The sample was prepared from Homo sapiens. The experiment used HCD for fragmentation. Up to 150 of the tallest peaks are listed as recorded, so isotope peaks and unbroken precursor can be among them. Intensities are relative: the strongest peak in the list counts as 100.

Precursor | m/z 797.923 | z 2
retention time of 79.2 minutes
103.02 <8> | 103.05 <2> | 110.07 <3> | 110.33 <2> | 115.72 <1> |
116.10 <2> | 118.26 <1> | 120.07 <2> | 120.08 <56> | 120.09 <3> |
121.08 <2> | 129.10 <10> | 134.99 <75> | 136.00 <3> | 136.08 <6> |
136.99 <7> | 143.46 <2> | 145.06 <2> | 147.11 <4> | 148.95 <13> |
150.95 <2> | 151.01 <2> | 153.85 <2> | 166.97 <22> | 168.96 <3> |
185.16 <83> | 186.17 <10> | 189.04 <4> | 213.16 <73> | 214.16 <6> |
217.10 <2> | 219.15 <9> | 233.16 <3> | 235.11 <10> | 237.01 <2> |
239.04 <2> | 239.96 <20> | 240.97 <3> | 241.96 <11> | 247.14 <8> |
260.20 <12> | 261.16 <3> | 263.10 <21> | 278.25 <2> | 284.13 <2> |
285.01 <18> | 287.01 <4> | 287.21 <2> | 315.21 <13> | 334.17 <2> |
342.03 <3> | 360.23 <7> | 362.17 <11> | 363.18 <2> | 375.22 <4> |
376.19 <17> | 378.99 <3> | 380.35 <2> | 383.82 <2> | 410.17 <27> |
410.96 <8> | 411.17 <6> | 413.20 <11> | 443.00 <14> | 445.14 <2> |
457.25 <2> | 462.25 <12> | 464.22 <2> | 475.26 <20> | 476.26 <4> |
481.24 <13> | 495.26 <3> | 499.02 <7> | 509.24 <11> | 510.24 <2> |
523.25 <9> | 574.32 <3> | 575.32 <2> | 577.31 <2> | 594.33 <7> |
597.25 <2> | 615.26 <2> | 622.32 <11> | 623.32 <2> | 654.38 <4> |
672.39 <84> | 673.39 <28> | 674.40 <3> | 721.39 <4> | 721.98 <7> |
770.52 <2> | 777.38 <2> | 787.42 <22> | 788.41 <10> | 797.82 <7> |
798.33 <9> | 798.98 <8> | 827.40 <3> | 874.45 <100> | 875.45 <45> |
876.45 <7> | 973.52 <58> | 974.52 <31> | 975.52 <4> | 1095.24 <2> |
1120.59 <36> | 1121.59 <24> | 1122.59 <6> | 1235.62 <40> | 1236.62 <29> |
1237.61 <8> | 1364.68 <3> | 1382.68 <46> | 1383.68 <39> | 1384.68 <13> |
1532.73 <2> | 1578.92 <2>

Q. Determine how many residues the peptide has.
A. 14 residues long.

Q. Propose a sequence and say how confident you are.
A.
1. VLFDFVSDPLSDLK (0.99)

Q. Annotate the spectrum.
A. 120.08 immonium F, 121.08 immonium F 13C, 129.10 y1-H2O, 147.11 y1, 185.16 a2, 186.17 a2 13C, 213.16 b2, 214.16 b2 13C, 219.15 internal FV-CO, 233.16 internal LF-CO, 235.11 internal FD-CO, 247.14 internal FV, 260.20 y2, 261.16 internal LF, 263.10 internal FD, 334.17 internal FVS, 360.23 b3, 362.17 internal DFV, 363.18 internal DFV 13C, 375.22 y3, 376.19 internal LFD, 410.17 internal FDF, 411.17 internal FDF 13C, 413.20 internal SDPL, 457.25 b4-H2O, 462.25 y4, 475.26 b4, 476.26 b4 13C, 509.24 internal FDFV, 523.25 internal LFDF, 594.33 a5, 622.32 b5, 623.32 b5 13C, 654.38 y6-H2O, 672.39 y6, 673.39 y6 13C, 674.40 y6 13C2, 721.39 b6, 787.42 y7, 874.45 y8, 875.45 y8 13C, 876.45 y8 13C2, 973.52 y9, 974.52 y9 13C, 1120.59 y10, 1121.59 y10 13C, 1122.59 y10 13C2, 1235.62 y11, 1236.62 y11 13C, 1364.68 y12-H2O, 1382.68 y12, 1383.68 y12 13C, 1384.68 y12 13C2

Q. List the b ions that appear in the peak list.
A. b2, b3, b4, b5 and b6.

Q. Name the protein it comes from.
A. Serine/threonine-protein phosphatase 2A 56 kDa regulatory subunit delta isoform (PPP2R5D, Q14738), residues 127 to 140 (shared; other genes: 1).

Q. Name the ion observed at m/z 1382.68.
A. At m/z 1382.68 the ion is y12, which denotes the last 12 residues (FDFVSDPLSDLK), charge 1+.

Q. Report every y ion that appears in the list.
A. y1, y2, y3, y4, y6, y7, y8, y9, y10, y11 and y12.